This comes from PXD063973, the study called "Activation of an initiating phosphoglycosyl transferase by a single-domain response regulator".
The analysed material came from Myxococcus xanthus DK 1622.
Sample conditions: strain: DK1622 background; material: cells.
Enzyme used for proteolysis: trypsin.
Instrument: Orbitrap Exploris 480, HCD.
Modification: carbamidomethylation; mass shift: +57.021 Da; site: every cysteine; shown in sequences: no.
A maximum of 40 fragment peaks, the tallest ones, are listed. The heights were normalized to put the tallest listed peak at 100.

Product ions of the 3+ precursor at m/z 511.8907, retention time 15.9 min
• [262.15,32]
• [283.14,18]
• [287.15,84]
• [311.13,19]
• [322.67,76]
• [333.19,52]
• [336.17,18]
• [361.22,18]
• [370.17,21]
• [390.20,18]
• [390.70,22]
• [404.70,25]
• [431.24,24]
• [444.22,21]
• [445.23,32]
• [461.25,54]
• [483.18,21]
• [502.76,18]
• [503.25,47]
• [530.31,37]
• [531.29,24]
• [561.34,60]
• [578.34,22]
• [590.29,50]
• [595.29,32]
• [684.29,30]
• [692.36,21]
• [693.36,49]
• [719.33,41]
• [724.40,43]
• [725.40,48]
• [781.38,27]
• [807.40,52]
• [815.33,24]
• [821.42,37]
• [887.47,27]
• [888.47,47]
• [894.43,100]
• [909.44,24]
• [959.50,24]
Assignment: CVHTWMEEQASR
Assignment confidence: confident
Elemental formula: C63H96N20O21S2
Theoretical neutral mass: 1532.6500 Da
Protein: Non-ribosomal peptide synthase (MXAN_4598, Q1D3K7)
Organism: Myxococcus xanthus
Observed mass: 1532.650 Da
Residues the ladder does not order: C1-W5, S11-R12
Peak assignments:
| m/z | ion |
|---|---|
| 262.15 | y2 |
| 333.19 | y3 |
| 444.22 | y4-NH3 |
| 461.25 | y4 |
| 590.29 | y5 |
| 684.29 | b5 |
| 719.33 | y6 |
| 815.33 | b6 |
Another precursor seems to contribute: HVAHQAYYSLVSR (3+), giving y3 361.22, b4 445.23, y5 561.34, y6 724.40, y7 887.47